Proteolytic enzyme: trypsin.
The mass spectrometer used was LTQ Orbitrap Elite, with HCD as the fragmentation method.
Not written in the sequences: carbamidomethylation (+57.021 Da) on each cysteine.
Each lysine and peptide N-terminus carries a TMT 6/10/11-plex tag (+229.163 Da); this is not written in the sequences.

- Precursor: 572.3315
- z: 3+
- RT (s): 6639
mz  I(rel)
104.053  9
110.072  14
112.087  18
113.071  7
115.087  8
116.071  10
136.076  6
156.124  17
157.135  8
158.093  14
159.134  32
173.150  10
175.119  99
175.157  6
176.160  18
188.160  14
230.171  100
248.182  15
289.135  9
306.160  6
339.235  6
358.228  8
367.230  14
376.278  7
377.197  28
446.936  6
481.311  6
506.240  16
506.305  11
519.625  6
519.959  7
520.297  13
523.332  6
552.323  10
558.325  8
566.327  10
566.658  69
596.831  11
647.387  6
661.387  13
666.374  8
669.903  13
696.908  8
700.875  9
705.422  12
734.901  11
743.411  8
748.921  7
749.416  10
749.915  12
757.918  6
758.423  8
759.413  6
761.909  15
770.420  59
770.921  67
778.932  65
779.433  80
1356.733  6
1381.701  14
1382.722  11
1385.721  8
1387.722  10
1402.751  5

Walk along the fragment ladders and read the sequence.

Neutral mass 1713.973 Da (precursor m/z 572.3315, 3+).

In the y series, reading runs from the C-terminus and begins at water plus a proton (19.018):
y1 175.119: +156.101 = R
y2 306.160: +131.041 = M
y3 377.197: +71.037 = A
y4 506.240: +129.043 = E
MH+ - last y ion: 1208.74 = an open gap

b ladder, read from the N-terminal end, beginning with a proton (1.007):
b1 367.230: +366.223 = H with the terminal +229.16
b2 523.332: +156.102 = R

Across the two ladders, b 523.332 to the complement of y 506.240: 686.42 = an open gap

Result: HR[gap 686.42]EAMR, incomplete where a mass is shown.

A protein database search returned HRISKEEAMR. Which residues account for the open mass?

Gap 686.42 -> ISK[TMT6plex]E (686.417)
Its calculated mass is 1713.971 Da, and the precursor gives 1713.973.

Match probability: 99%
Marked peaks:
230.171: whole tag
175.119: y1+
566.658: precursor-NH3+++
377.197: y3+
112.087: immonium R-NH3
506.240: y4+
367.230: b1+
110.072: immonium H
158.093: y1-NH3+
669.903: b7++
661.387: b7-NH3++
705.422: b8++
596.831: y8++
506.305: b2-NH3+
566.327: precursor-H2O+++
104.053: immonium M
289.135: y2-NH3+
666.374: y9-NH3++
696.908: b8-NH3++
339.235: a1+
523.332: b2+
306.160: y2+